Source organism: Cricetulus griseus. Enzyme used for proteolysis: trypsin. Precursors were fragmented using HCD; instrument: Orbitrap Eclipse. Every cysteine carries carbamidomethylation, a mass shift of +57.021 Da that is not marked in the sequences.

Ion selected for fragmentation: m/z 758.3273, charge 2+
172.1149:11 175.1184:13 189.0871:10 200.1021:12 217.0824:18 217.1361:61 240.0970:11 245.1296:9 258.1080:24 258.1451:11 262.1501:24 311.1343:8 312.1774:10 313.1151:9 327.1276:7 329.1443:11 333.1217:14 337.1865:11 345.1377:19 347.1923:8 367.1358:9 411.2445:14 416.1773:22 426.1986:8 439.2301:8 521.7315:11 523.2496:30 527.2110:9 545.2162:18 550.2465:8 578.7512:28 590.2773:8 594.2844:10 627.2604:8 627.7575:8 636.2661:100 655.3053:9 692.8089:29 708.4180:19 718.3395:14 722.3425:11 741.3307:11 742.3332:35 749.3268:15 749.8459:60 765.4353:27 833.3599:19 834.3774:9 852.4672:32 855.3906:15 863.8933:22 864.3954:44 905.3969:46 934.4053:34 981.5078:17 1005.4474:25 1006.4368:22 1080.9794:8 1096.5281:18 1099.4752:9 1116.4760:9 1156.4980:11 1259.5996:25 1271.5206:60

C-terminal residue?
It is arginine (R).

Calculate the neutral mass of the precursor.
The neutral mass is 1514.640 Da, from (m/z − 1.00728) × 2.

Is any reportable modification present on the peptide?
Yes: deamidation on N3.

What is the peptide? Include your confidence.
MIN[Deamidated]GGHYSYTESR
Certainty: confident

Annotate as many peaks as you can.
y1+	175.1184
y2+	262.1501
y5+	655.3053
y6+	742.3332
y7+	905.3969
y8++	521.7315
y9+	1099.4752
y9++	550.2465
y10+	1156.4980
y10++	578.7512
y11+	1271.5206
y11++	636.2661
y12++	692.8089
b2+	245.1296
b11++	627.7575
y11-H2O++	627.2604
a2+	217.1361
p-H2O++	749.3268
internal N[Deamidated]GGH	367.1358

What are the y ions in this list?
y1, y2, y5, y6, y7, y8, y9, y10, y11 and y12.

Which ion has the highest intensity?
m/z 636.2661 is assigned as y11++, that is, the last 11 residues (NGGHYSYTESR), charge 2+.